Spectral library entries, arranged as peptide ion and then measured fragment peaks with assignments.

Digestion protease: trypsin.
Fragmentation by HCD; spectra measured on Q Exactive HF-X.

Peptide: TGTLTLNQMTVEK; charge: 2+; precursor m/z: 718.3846
[
- mz: 1063.56 | height: 100 | ann: y9
- mz: 809.36 | height: 90
- mz: 260.13 | height: 67 | ann: b3
- mz: 849.42 | height: 65 | ann: y7
- mz: 962.51 | height: 63 | ann: y8
- mz: 242.12 | height: 45 | ann: b3-18
- mz: 681.30 | height: 43
- mz: 908.43 | height: 32
- mz: 129.10 | height: 30 | ann: y1-18
- mz: 701.41 | height: 29
- mz: 102.06 | height: 29 | ann: immonium E
- mz: 1009.48 | height: 28
- mz: 355.20 | height: 27 | ann: b4-18
- mz: 814.49 | height: 26
- mz: 327.21 | height: 26
- mz: 187.15 | height: 26 | ann: int(TL-28)
- mz: 476.28 | height: 25 | ann: y4
- mz: 1176.65 | height: 25 | ann: y10
- mz: 159.08 | height: 25 | ann: b2
- mz: 943.53 | height: 25
- mz: 452.23 | height: 25
- mz: 630.35 | height: 24 | ann: y11-18^2
- mz: 456.25 | height: 23 | ann: b5-18
- mz: 682.30 | height: 23
- mz: 276.16 | height: 22 | ann: y2
- mz: 792.34 | height: 22
- mz: 147.11 | height: 20 | ann: y1
- mz: 567.26 | height: 20
- mz: 607.32 | height: 20 | ann: y5
- mz: 215.14 | height: 20 | ann: int(TL)
- mz: 438.24 | height: 20
- mz: 375.23 | height: 19 | ann: y3
- mz: 214.12 | height: 19
- mz: 1226.66 | height: 17
- mz: 173.13 | height: 16 | ann: int(TV-28)
- mz: 1072.58 | height: 16
- mz: 735.38 | height: 16 | ann: y6
- mz: 258.15 | height: 16 | ann: y2-18
- mz: 175.12 | height: 14
- mz: 587.36 | height: 13
- mz: 488.29 | height: 13
- mz: 1080.53 | height: 13
- mz: 1143.62 | height: 11
- mz: 396.18 | height: 11
- mz: 709.38 | height: 11 | ann: precursor-18^2
- mz: 254.15 | height: 11
- mz: 228.14 | height: 11 | ann: int(LN)
- mz: 1209.58 | height: 10
- mz: 338.19 | height: 10
- mz: 551.33 | height: 10
- mz: 536.80 | height: 10
- mz: 232.13 | height: 9 | ann: a3
- mz: 1244.66 | height: 9
- mz: 793.33 | height: 9
- mz: 345.22 | height: 9 | ann: a4
- mz: 791.35 | height: 9
- mz: 130.09 | height: 9 | ann: y1-17
- mz: 201.13 | height: 9 | ann: int(TV)
- mz: 373.21 | height: 9 | ann: b4
- mz: 284.13 | height: 8
- mz: 259.09 | height: 8
- mz: 474.26 | height: 8 | ann: b5
- mz: 360.20 | height: 7
- mz: 613.83 | height: 7
]
Confidence in the match: 99%